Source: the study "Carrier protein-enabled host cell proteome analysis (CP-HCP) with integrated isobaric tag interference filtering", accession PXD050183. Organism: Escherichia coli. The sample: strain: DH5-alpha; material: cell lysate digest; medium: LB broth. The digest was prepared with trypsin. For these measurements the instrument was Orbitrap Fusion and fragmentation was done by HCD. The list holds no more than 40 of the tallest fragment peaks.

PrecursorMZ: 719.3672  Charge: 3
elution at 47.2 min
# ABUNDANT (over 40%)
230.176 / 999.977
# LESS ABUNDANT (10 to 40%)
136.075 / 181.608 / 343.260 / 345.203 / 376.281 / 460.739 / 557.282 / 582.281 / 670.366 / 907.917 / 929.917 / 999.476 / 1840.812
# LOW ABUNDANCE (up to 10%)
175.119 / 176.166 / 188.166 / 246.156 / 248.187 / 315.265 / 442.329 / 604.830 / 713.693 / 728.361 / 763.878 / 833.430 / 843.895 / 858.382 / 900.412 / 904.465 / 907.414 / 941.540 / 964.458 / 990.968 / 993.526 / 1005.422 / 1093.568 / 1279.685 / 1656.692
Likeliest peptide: no confident match